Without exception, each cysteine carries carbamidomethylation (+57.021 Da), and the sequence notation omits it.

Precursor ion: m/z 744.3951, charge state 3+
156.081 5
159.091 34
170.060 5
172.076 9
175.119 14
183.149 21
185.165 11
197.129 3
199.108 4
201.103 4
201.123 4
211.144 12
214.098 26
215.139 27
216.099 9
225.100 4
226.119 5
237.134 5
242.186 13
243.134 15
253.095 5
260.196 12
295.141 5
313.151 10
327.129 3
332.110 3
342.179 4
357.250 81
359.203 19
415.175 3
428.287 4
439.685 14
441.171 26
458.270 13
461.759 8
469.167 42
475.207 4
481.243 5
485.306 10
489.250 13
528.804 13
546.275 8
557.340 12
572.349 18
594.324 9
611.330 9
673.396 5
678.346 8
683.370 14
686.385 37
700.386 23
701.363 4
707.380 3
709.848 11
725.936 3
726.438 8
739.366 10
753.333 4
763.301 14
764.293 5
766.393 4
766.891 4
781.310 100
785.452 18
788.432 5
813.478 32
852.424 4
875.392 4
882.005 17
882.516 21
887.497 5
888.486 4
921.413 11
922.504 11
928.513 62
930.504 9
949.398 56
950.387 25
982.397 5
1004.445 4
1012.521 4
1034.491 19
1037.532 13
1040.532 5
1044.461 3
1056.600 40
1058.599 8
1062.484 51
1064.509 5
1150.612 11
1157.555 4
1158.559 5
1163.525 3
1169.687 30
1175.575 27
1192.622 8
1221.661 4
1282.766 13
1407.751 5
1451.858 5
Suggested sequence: [Acetyl]-SSDHPTNPALLKDIQSGAPLK
Chance of being right: 0.99
Mods: acetylation on the N-terminus
Formula: C97H159N27O33
Monoisotopic mass: 2230.1594 Da
Precursor error: +1.8 ppm
Bonds covered: 15 of 20
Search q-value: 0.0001
Protein: Thymosin beta (DPMN_113171, A0A9D4KH13)
Taxon: Dreissena polymorpha
Measured neutral mass: 2230.163 Da
Matched peaks: 183.149 (internal PL-CO); 199.108 (internal PT); 211.144 (internal PL); 216.099 (internal TN); 225.100 (internal DH-CO); 226.119 (internal GAP); 242.186 (y2-H2O); 253.095 (internal DH); 260.196 (y2); 295.141 (internal PTN-H2O); 313.151 (internal PTN); 332.110 (b3); 357.250 (y3); 428.287 (y4); 439.685 (b8^2+); 441.171 (a4); 469.167 (b4); 475.207 (b9^2+); 481.243 (internal PTNPA); 485.306 (y5); 528.804 (y10^2+); 572.349 (y6); 594.324 (internal PTNPAL); 683.370 (y7-NH3); 700.386 (y7); 709.848 (b13^2+); 725.936 (y14^2+); 763.301 (b7-H2O); 764.293 (b7-NH3); 766.393 (b14^2+); 766.891 (b14^2+ M+1); 781.310 (b7); 813.478 (y8); 882.005 (y17^2+); 928.513 (y9); 949.398 (b9); 1034.491 (a10); 1044.461 (b10-H2O); 1056.600 (y10); 1062.484 (b10); 1157.555 (b11-H2O); 1158.559 (b11-NH3); 1169.687 (y11); 1175.575 (b11); 1282.766 (y12)

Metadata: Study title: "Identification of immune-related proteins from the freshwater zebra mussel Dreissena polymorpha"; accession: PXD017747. The origin of the sample is Dreissena polymorpha. Enzyme: trypsin. Spectrometer: Q Exactive HF.